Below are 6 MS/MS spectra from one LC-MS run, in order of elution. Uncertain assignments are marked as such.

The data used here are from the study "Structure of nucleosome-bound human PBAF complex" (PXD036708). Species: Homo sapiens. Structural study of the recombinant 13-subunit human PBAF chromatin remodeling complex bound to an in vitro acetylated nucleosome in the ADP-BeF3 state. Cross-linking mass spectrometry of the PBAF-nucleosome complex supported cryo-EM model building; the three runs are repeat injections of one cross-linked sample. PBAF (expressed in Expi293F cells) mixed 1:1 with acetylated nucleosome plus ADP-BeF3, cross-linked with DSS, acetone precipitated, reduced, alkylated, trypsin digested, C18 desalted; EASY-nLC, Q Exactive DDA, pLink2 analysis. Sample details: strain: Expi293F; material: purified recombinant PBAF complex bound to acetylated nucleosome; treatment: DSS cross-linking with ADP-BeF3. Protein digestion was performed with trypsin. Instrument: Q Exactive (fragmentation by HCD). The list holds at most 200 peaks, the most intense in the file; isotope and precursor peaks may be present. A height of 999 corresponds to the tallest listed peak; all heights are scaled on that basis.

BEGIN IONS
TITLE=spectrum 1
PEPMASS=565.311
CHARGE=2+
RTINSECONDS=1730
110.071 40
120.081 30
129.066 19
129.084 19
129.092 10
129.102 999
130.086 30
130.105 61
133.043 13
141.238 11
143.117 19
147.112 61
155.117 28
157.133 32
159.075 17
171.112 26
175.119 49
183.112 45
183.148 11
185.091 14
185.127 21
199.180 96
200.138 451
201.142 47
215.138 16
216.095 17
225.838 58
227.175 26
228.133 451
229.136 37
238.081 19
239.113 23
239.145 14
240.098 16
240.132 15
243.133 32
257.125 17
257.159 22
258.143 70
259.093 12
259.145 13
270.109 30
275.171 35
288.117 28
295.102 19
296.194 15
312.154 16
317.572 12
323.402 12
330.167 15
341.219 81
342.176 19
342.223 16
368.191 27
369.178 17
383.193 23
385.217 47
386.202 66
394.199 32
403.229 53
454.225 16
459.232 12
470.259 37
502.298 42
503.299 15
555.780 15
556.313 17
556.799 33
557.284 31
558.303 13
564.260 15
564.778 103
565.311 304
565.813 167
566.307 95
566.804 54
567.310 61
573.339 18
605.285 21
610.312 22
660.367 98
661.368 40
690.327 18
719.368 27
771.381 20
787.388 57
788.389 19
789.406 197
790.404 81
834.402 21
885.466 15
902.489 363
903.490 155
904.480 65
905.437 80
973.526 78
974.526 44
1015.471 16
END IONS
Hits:
1. [+57.0215]-VAIESAVQQK (prob. 85%)
Elemental formula: C48H84N14O17
Measured neutral mass: 1128.607 Da
Annotation: 129.102 a1, 130.086 y1-NH3, 130.105 a1 13C, 143.117 internal AV-CO, 147.112 y1, 157.133 internal AI-CO, 159.075 internal SA, 171.112 internal AV, 185.127 internal AI, 200.138 a2, 201.142 a2 13C, 215.138 internal IE-CO, 228.133 b2, 229.136 b2 13C, 243.133 internal IE, 257.125 internal QQ, 257.159 y2-H2O, 258.143 y2-NH3, 259.145 y2-NH3 13C, 270.109 internal ESA-H2O, 275.171 y2, 288.117 internal ESA, 312.154 internal IES-H2O, 330.167 internal IES, 341.219 b3, 342.223 b3 13C, 385.217 y3-H2O, 386.202 y3-NH3, 403.229 y3, 470.259 b4, 502.298 y4, 503.299 y4 13C, 556.313 precursor-H2O++, 556.799 precursor-NH3++, 557.284 b5, 565.311 precursor++, 565.813 precursor++ 13C, 573.339 y5, 610.312 b6-H2O, 660.367 y6, 661.368 y6 13C, 789.406 y7, 790.404 y7 13C, 885.466 y8-NH3, 902.489 y8, 903.490 y8 13C, 973.526 y9, 974.526 y9 13C

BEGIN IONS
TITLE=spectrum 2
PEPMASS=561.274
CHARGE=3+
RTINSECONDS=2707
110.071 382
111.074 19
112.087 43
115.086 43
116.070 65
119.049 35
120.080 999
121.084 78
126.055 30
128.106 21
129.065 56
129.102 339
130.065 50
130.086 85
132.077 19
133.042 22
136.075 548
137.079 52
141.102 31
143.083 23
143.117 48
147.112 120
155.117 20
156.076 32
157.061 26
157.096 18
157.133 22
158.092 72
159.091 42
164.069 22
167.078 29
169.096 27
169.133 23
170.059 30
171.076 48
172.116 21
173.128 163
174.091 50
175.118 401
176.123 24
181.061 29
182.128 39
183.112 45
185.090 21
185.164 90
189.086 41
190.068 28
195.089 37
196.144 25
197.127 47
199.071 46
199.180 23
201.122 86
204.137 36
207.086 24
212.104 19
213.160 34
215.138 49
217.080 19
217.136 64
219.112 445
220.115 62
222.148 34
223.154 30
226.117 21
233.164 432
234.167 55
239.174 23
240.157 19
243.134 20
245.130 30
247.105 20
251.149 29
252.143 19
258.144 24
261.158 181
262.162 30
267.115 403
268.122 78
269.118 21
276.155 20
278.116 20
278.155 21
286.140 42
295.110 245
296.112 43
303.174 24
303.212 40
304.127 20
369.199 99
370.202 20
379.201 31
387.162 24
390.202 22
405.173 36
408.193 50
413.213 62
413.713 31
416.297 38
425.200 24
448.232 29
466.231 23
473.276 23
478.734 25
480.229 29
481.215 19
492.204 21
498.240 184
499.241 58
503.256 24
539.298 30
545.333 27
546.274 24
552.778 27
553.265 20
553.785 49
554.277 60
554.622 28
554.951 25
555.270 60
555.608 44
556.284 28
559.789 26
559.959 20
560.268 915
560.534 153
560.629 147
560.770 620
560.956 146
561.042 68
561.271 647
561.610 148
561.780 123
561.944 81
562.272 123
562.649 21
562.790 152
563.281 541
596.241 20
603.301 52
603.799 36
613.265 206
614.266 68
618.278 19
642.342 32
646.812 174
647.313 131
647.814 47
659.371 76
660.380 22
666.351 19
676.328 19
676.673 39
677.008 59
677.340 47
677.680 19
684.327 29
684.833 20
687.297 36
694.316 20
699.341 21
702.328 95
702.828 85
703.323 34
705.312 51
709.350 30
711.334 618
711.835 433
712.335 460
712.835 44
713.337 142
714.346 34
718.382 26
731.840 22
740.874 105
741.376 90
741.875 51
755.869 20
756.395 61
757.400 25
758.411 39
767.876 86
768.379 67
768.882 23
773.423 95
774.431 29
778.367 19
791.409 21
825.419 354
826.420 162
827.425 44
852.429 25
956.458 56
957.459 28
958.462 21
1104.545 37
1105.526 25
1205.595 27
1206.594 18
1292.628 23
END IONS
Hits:
1. FLESTD[-18.0106]SFNNELKR (prob. 45%)
2. FLESTDS[-18.0106]FNNELKR (prob. 30%)
3. FLEST[-18.0106]DSFNNELKR (prob. 10%)
Localization is not certain.
Measured neutral mass: 1680.800 Da
Annotation (first sequence): 112.087 immonium R-NH3, 120.080 immonium F, 121.084 immonium F 13C, 158.092 y1-NH3, 175.118 y1, 176.123 y1 13C, 233.164 a2, 234.167 a2 13C, 261.158 b2, 262.162 b2 13C, 303.212 y2, 390.202 b3, 416.297 y3, 545.333 y4, 552.778 y9++, 555.270 precursor-H2O+++, 555.608 precursor-H2O+++ 13C, 603.301 y10++, 603.799 y10++ 13C, 646.812 y11++, 647.313 y11++ 13C, 647.814 y11++ 13C2, 702.328 y12-H2O++, 702.828 y12-H2O++ 13C, 711.334 y12++, 711.835 y12++ 13C, 712.335 y12++ 13C2, 712.835 y12++ 13C3, 756.395 y6-NH3, 757.400 y6-NH3 13C, 767.876 y13++, 768.379 y13++ 13C, 768.882 y13++ 13C2, 773.423 y6, 774.431 y6 13C, 1104.545 y9, 1205.595 y10, 1206.594 y10 13C, 1292.628 y11

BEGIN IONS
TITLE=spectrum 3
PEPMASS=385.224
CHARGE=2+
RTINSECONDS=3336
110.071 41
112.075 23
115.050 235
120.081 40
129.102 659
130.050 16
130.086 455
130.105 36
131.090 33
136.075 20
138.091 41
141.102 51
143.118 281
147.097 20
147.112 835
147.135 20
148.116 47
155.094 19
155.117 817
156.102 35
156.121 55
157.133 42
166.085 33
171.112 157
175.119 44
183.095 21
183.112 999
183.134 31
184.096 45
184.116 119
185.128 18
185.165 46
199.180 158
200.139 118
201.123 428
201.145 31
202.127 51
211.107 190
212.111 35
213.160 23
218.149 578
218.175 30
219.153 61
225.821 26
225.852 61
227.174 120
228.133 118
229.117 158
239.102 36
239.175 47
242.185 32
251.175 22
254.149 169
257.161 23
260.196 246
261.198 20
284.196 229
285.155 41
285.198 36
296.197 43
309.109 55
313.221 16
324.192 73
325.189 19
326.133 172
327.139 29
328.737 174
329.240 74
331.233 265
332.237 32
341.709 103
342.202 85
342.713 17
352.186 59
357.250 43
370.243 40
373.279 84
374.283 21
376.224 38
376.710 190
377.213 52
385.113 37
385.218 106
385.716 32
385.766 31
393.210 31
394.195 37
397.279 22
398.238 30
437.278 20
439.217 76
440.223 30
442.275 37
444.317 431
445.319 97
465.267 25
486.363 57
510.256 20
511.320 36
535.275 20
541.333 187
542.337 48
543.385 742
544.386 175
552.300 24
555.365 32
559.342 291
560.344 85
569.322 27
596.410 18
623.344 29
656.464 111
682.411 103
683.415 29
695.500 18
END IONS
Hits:
1. D[-18.0106]IDLLAK (prob. 75%)
2. DID[-18.0106]LLAK (prob. 10%)
Localization is not certain.
Measured neutral mass: 768.433 Da
Annotation (first sequence): 129.102 y1-H2O, 130.086 y1-NH3, 130.105 y1-H2O 13C, 131.090 y1-NH3 13C, 147.112 y1, 148.116 y1 13C, 157.133 internal LA-CO, 183.112 a2, 184.116 a2 13C, 185.128 internal LA, 199.180 internal LL-CO, 200.139 y2-H2O, 201.123 y2-NH3, 202.127 y2-NH3 13C, 211.107 b2, 212.111 b2 13C, 218.149 y2, 219.153 y2 13C, 227.174 internal LL, 229.117 internal ID, 313.221 y3-H2O, 326.133 b3, 327.139 b3 13C, 331.233 y3, 332.237 y3 13C, 342.202 internal IDL, 376.224 precursor-H2O++, 376.710 precursor-NH3++, 377.213 precursor-NH3++ 13C, 439.217 b4, 440.223 b4 13C, 444.317 y4, 445.319 y4 13C, 541.333 y5-H2O, 542.337 y5-H2O 13C, 552.300 b5, 559.342 y5, 560.344 y5 13C, 623.344 b6

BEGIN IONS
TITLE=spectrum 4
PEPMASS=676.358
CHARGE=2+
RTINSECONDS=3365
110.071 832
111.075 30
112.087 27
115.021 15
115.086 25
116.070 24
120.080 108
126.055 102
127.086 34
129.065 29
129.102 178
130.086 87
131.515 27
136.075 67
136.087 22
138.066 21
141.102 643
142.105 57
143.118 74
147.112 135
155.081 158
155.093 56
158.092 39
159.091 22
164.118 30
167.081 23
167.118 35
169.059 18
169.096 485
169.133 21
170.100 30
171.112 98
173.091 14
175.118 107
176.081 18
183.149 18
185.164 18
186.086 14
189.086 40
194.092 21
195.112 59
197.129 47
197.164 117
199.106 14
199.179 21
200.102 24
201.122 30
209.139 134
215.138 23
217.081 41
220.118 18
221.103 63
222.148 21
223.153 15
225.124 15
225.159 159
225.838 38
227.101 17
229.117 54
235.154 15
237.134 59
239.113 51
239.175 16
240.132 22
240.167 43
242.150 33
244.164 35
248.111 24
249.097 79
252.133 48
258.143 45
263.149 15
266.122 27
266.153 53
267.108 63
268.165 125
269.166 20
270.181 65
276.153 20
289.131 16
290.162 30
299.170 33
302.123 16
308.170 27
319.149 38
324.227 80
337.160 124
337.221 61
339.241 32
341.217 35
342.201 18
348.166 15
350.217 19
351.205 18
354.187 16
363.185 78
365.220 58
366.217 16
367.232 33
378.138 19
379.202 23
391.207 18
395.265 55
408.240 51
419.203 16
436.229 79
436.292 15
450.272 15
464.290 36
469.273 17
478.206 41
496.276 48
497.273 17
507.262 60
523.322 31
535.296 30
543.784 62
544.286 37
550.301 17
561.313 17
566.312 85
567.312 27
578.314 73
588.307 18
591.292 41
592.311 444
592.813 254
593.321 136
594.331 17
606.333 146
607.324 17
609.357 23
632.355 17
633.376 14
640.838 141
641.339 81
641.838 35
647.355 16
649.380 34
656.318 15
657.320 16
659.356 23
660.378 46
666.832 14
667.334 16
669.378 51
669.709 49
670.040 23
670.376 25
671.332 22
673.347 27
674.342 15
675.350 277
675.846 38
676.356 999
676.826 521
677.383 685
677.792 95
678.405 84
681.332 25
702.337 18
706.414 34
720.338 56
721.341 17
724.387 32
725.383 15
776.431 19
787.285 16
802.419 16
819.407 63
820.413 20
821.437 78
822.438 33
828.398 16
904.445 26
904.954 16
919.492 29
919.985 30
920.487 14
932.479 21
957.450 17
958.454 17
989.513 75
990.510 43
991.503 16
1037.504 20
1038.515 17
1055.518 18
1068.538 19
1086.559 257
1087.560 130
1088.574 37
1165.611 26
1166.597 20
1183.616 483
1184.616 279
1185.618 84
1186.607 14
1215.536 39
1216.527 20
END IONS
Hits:
1. APPPGIVEIDSEK (prob. 99%)
Elemental formula: C60H98N14O21
Measured neutral mass: 1350.701 Da
Annotation: 129.102 y1-H2O, 130.086 y1-NH3, 141.102 a2, 142.105 a2 13C, 147.112 y1, 169.096 b2, 170.100 b2 13C, 252.133 internal PPG, 258.143 y2-H2O, 268.165 internal PGI, 269.166 internal PGI 13C, 270.181 internal GIV, 276.153 y2, 342.201 internal IVE, 363.185 y3, 367.232 internal PGIV, 496.276 internal PGIVE, 543.784 y10++, 544.286 y10++ 13C, 591.292 y5, 592.311 y11++, 592.813 y11++ 13C, 609.357 internal PGIVEI, 640.838 y12++, 641.339 y12++ 13C, 641.838 y12++ 13C2, 676.356 precursor++, 720.338 y6, 721.341 y6 13C, 819.407 y7, 820.413 y7 13C, 1086.559 y10, 1087.560 y10 13C, 1165.611 y11-H2O, 1166.597 y11-NH3, 1183.616 y11, 1184.616 y11 13C, 1185.618 y11 13C2

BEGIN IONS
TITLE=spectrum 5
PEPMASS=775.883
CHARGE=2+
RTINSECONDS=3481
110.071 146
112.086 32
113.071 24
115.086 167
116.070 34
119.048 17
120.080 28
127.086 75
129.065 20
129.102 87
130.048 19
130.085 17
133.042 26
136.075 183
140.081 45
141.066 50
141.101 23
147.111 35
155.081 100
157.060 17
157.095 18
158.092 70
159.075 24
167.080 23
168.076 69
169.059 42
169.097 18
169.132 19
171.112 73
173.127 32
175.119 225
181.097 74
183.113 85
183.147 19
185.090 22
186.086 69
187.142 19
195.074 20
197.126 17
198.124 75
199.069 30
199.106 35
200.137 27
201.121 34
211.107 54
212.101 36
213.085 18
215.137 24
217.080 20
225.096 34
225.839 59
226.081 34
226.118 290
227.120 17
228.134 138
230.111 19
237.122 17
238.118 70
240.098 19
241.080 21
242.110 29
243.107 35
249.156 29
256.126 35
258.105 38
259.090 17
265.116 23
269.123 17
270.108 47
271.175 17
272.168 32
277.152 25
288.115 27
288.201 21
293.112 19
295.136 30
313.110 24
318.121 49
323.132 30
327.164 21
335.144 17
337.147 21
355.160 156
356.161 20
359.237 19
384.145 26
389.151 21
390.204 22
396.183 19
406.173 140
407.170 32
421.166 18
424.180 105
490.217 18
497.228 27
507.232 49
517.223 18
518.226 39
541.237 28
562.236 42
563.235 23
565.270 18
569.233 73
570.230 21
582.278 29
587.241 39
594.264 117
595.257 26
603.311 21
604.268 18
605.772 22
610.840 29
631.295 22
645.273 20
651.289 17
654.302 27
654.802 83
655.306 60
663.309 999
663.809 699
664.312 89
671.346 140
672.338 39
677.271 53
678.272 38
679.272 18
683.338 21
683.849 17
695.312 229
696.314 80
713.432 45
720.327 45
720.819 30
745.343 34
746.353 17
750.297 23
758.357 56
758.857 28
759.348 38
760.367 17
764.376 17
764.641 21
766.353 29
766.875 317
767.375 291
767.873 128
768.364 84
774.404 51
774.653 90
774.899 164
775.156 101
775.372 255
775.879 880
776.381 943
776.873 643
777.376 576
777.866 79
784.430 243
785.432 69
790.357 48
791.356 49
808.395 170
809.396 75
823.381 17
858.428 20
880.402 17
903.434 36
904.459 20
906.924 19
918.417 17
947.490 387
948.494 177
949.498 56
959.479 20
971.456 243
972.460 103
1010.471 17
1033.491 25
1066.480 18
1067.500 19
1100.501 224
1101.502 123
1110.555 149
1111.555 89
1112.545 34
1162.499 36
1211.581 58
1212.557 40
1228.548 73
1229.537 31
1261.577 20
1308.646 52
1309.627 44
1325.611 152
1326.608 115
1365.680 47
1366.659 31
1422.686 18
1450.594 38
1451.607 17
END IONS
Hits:
1. QGGPTYYID[-18.0106]TNALR (prob. 45%)
2. QGGPTYYIDT[-18.0106]NALR (prob. 40%)
Localization is not certain.
Measured neutral mass: 1549.751 Da
Annotation (first sequence): 112.086 immonium R-NH3, 136.075 immonium Y, 158.092 a2, 168.076 b2-H2O, 169.059 b2-NH3, 175.119 y1, 186.086 b2, 212.101 internal GGP, 225.096 b3-H2O, 226.081 b3-NH3, 238.118 internal GPT-H2O, 243.107 b3, 256.126 internal GPT, 271.175 y2-NH3, 288.201 y2, 323.132 b4-NH3, 359.237 y3, 424.180 b5-NH3, 587.241 b6-NH3, 604.268 b6, 671.346 y6, 683.338 y12++, 750.297 b7-NH3, 766.875 precursor-H2O++, 767.375 precursor-H2O++ 13C, 767.873 precursor-H2O++ 13C2, 775.879 precursor++, 776.381 precursor++ 13C, 784.430 y7, 785.432 y7 13C, 947.490 y8, 948.494 y8 13C, 949.498 y8 13C2, 1110.555 y9, 1111.555 y9 13C, 1308.646 y11, 1365.680 y12, 1422.686 y13

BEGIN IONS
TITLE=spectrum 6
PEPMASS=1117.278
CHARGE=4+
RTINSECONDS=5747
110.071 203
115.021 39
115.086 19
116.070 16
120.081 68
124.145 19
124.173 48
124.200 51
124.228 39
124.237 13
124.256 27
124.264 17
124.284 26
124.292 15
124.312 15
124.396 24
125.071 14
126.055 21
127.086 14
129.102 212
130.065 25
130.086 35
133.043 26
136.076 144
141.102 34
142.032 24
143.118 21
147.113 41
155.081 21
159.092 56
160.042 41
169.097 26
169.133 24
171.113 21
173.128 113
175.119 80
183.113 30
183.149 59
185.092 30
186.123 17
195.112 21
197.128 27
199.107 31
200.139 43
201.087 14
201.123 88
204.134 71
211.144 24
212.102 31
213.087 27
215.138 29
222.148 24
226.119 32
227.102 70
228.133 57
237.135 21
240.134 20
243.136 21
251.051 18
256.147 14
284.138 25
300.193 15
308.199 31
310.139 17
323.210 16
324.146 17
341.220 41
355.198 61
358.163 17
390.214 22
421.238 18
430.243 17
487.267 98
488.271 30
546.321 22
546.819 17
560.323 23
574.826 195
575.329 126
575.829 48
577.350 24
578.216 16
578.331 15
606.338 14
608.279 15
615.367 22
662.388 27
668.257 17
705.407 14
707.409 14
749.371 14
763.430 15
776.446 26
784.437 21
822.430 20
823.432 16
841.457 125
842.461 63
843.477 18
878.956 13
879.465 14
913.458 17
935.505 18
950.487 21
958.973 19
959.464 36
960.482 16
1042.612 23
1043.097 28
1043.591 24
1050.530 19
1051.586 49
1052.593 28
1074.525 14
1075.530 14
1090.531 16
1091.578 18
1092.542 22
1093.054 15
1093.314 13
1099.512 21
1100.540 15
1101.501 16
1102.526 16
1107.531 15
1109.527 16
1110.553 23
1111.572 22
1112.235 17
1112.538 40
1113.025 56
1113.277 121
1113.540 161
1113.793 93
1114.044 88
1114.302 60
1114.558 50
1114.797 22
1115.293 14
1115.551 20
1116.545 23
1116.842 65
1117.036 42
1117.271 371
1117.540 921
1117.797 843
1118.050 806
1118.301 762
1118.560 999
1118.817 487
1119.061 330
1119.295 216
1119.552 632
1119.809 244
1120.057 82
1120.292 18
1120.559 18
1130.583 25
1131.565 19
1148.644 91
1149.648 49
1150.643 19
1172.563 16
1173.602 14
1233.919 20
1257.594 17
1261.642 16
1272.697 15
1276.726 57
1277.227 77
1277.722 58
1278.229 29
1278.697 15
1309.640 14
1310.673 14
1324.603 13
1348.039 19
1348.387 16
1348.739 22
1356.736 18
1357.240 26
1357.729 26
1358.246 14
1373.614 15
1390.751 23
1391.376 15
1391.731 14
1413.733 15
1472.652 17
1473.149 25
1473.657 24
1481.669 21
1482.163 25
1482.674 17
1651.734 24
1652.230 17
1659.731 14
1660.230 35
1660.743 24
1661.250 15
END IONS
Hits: no peptide assigned
Measured neutral mass: 4465.083 Da